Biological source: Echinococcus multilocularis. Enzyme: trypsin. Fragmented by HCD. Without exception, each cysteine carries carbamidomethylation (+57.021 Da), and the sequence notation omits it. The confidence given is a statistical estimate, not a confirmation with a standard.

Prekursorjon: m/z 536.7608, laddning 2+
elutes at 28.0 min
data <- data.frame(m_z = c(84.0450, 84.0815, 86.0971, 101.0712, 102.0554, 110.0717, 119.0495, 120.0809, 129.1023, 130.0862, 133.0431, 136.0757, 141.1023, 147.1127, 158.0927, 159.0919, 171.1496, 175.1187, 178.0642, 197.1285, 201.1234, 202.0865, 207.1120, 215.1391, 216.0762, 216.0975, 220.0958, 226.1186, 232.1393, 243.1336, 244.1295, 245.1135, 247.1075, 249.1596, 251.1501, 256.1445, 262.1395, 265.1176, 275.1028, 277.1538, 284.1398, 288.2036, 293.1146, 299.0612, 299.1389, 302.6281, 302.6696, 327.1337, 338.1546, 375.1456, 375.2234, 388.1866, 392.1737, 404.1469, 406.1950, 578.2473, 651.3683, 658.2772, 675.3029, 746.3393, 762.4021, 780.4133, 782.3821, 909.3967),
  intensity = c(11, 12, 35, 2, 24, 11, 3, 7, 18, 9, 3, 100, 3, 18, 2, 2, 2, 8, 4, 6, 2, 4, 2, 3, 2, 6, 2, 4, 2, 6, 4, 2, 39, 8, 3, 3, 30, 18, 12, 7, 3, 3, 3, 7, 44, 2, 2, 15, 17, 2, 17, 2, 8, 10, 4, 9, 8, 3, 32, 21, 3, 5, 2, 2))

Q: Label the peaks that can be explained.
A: y1 147.1127; y2 262.1395; y3 375.2234; y5 651.3683; y6 780.4133; b2 293.1146; y1-H2O 129.1023; y1-NH3 130.0862; y2-H2O 244.1295; y2-NH3 245.1135; y6-H2O 762.4021; b2-H2O 275.1028; b3-H2O 404.1469; a1 102.0554; a2 265.1176; internal EL-CO 215.1391; internal EL 243.1336; internal LY-CO 249.1596; internal LY 277.1538; internal YEL-H2O 388.1866; internal YEL 406.1950; imm(E-H2O) 84.0450; imm(K-NH3) 84.0815; imm(L/I) 86.0971; imm(Y) 136.0757

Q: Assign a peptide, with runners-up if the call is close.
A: EYELYLDK
Confidence: 0.90
Alternative assignments: none in contention
Likely also present: YYAPWCGR [z=2] - y1 175.1187; y2 232.1393; b2 327.1337; y3 392.1737; y4 578.2473; y5 675.3029; y6 746.3393; y7 909.3967